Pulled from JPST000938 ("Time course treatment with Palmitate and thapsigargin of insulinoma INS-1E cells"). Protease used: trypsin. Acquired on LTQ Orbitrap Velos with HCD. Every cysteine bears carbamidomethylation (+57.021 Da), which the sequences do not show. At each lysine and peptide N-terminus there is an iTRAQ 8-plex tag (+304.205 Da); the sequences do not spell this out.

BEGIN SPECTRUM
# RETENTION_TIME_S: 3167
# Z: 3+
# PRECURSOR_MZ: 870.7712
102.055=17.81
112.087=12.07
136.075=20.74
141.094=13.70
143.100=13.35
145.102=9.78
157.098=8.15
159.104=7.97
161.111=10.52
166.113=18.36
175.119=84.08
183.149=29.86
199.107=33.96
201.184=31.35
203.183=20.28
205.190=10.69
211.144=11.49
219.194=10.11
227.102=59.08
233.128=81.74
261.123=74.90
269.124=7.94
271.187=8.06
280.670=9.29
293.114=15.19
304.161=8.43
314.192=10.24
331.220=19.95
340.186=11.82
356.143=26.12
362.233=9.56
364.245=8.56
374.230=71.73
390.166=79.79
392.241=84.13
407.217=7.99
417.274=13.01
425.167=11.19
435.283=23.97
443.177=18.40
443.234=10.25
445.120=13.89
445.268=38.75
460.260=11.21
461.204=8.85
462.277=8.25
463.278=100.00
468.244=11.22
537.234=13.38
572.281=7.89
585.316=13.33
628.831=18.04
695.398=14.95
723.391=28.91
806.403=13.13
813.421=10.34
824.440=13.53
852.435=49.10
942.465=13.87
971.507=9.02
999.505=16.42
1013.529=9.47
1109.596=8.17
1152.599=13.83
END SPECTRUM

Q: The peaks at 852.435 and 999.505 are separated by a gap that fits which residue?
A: The gap is 147.070, which matches phenylalanine (F), residue mass 147.068.

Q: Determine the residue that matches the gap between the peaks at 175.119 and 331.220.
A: Difference 156.101, in line with arginine (R) (residue mass 156.101).

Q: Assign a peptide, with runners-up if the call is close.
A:
* SAPYEFPEESPIEQLEERR - 0.99

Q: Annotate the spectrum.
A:
102.055	E immonium
112.087	R-NH3 immonium
136.075	Y immonium
166.113	y2²⁺
175.119	y1
183.149	int. PI-CO
199.107	int. PE-CO
211.144	int. PI
227.102	int. PE
233.128	int. PY-CO
261.123	int. PY
293.114	int. YE
314.192	y2-NH3
331.220	y2
340.186	int. PIE
356.143	int. PEE
364.245	a1
390.166	int. PYE
392.241	b1
407.217	y6-NH3²⁺
435.283	a2
443.177	int. PEES
443.234	y3-NH3
445.268	b2-H2O
460.260	y3
461.204	int. APYE
463.278	b2
468.244	int. PIEQ
537.234	int. PYEF
572.281	y4-NH3
585.316	y9²⁺
628.831	y10²⁺
695.398	a4
723.391	b4
806.403	y13²⁺
813.421	y6-NH3
824.440	a5
852.435	b5
942.465	y7-NH3
971.507	a6
999.505	b6
1152.599	y9-NH3

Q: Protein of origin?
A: AMP deaminase 2 (Ampd2, Q02356, Rattus norvegicus), residues 87 to 105.

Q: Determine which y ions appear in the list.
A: y1, y2, y3, y9, y10 and y13.

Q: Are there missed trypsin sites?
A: Missed sites: 1, after R18.